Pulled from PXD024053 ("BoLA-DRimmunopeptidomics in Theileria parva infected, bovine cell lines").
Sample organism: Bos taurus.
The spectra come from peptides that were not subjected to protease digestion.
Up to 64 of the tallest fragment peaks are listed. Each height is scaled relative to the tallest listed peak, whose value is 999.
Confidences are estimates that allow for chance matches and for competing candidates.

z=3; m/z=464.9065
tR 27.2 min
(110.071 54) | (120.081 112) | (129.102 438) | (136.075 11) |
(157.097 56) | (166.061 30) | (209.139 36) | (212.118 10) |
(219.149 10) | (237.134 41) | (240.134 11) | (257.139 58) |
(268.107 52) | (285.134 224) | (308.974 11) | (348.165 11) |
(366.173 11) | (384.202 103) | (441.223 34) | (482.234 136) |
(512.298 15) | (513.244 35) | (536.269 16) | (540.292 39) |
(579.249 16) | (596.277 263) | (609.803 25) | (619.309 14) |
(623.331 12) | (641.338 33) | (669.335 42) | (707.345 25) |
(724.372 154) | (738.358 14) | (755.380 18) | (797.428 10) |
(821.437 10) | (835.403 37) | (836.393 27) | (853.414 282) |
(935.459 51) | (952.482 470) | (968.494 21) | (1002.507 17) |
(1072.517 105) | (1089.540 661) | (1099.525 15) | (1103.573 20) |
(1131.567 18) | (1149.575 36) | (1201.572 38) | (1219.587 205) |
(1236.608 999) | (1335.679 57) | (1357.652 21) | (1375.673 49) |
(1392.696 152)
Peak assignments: 1236.608 = y10 | 1089.540 = y9 | 952.482 = y8 | 129.102 = a2 | 853.414 = y7 | 596.277 = y5 | 285.134 = internal-FH | 1219.587 = y10-NH3 | 724.372 = y6 | 1392.696 = p | 482.234 = y4 | 120.081 = F immonium | 1072.517 = y9-NH3 | 384.202 = internal-VFH | 257.139 = internal-FH-CO | 1335.679 = y11 | 157.097 = b2 | 110.071 = H immonium | 935.459 = y8-NH3 | 669.335 = b6 | 237.134 = internal-HV | 540.292 = b5 | 835.403 = y7-H2O | 209.139 = internal-HV-CO | 513.244 = internal-FHVE | 441.223 = b4 | 641.338 = a6 | 836.393 = y7-NH3 | 609.803 = y10-H2O²⁺ | 707.345 = y6-NH3 | 968.494 = b9 | 579.249 = y5-NH3 | 536.269 = y9-H2O²⁺ | 512.298 = a5 | 366.173 = internal-HVE | 348.165 = internal-HVE-H2O | 136.075 = Y immonium | 797.428 = b7
Call: GVFHVEKNGRYS (prob. 99%)
Calculated mass: 1391.6946 Da; Matched intensity: 93%; Bond coverage: 9 of 11; Protein match: CD44 antigen (CD44, Q29423); Position in protein: 32-43